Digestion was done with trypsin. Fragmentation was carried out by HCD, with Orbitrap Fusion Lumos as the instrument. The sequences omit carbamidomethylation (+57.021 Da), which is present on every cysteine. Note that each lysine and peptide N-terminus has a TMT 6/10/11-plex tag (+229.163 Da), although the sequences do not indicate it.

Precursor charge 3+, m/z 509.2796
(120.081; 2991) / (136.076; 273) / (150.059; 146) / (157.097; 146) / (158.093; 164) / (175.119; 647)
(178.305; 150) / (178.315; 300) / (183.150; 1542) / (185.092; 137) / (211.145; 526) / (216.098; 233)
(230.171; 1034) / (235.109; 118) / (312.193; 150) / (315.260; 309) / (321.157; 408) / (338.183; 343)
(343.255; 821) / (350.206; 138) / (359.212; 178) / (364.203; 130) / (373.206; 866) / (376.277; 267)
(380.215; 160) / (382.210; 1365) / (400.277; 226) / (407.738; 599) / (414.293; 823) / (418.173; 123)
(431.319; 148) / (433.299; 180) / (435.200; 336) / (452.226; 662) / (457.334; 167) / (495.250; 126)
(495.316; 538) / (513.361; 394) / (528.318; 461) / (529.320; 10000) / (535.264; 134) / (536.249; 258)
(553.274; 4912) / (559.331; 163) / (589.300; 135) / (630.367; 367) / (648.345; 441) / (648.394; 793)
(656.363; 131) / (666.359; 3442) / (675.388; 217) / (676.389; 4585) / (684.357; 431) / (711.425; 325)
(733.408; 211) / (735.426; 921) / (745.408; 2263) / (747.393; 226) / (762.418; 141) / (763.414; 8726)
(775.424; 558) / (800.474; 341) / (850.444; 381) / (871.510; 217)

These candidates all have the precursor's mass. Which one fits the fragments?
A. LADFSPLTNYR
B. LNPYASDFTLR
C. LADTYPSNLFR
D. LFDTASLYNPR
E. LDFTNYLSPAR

Answer: A
How many b and y ions does each candidate match? 12 for A, 3 for B, 6 for C, 2 for D and 2 for E.

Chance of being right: 99%
Ion assignments: 529.320: b3, 763.414: b5, 553.274: y4, 676.389: b4, 666.359: y5, 120.081: F immonium, 745.408: b5-H2O, 183.150: int. PL-CO, 382.210: y6++, 230.171: cleaved tag, 735.426: a5, 373.206: y6-H2O++, 414.293: b2, 343.255: b1, 648.394: a4, 452.226: y3, 175.119: y1, 211.145: int. PL, 648.345: y5-H2O, 321.157: y2-NH3, 850.444: y7, 338.183: y2, 435.200: y3-NH3, 315.260: a1, 136.076: Y immonium, 536.249: y4-NH3, 216.098: int. TN, 158.093: y1-NH3, 312.193: int. PLT, 157.097: int. SP-CO, 185.092: int. SP, 589.300: int. PLTNY, 535.264: y4-H2O, 235.109: int. FS